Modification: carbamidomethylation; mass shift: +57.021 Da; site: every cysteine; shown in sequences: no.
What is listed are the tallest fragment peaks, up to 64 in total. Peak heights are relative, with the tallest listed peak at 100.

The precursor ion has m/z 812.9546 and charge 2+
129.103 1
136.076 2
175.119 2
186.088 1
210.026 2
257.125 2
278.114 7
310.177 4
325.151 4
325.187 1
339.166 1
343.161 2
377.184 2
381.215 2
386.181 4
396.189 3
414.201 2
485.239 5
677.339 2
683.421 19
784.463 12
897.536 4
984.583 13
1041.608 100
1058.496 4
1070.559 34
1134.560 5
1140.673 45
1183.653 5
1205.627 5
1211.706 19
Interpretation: EVNAAVGSLTPVQALR (prob. 99%)
Mods: none; Mass error: +0.1 ppm; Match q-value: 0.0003; Protein match: Dip2/Utp12 family protein (BN1205_046050, B9QFN5); Location: 654-669; Organism: Toxoplasma gondii
Identified fragments: 175.119 [y1] | 683.421 [y6] | 784.463 [y7] | 897.536 [y8] | 984.583 [y9] | 1041.608 [y10] | 1140.673 [y11] | 1211.706 [y12] | 343.161 [b3] | 414.201 [b4] | 485.239 [b5] | 325.151 [b3-H2O] | 396.189 [b4-H2O] | 186.088 [NA internal] | 257.125 [NAA internal] | 325.187 [PVQ internal]

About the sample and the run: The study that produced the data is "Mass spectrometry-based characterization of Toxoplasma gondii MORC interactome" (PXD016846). Organisms in this study: Toxoplasma gondii RH and Toxoplasma gondii PRU. Proteolysis: trypsin.